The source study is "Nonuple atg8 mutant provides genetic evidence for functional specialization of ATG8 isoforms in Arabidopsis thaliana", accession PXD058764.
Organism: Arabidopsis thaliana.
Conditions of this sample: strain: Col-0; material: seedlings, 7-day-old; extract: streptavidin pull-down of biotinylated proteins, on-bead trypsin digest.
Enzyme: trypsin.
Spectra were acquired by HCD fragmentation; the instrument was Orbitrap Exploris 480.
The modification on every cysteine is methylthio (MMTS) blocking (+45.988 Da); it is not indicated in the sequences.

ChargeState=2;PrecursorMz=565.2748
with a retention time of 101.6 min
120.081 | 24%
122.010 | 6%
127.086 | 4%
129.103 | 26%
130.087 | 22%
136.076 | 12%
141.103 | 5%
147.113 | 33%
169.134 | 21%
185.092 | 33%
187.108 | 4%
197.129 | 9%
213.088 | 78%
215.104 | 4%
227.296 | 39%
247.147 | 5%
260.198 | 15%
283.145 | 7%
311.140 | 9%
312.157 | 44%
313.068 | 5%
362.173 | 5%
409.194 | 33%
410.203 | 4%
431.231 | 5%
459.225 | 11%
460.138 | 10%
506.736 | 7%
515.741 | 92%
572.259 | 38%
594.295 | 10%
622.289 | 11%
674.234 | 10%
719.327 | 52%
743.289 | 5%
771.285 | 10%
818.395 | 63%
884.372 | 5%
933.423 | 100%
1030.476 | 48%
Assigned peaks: {"y7+": 933.423, "y8++": 515.741, "int PD": 213.088, "y6+": 818.395, "y5+": 719.327, "y8+": 1030.476, "b3+": 312.157, "y4+": 572.259, "int PD-CO": 185.092, "y3+": 409.194, "y1+": 147.113, "y1-H2O+": 129.103, "immonium F": 120.081, "y1-NH3+": 130.087, "a2+": 169.134, "y2+": 260.198, "immonium Y": 136.076, "int PDVFY": 622.289, "int PDVF": 459.225, "int FYC": 460.138, "int PDVFYC": 771.285, "b2+": 197.129, "int FY": 311.140, "int FY-CO": 283.145, "y8-H2O++": 506.736, "int YC": 313.068, "int DVF": 362.173, "int VF": 247.147, "int DV": 215.104, "int DV-CO": 187.108}
Best candidate: VPDVFYCLK, 0.99
Calculated monoisotopic mass: 1128.5348 Da | Intensity explained: 90% | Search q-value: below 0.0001 | Precursor neutral mass: 1128.535 Da | Order taken from the database: none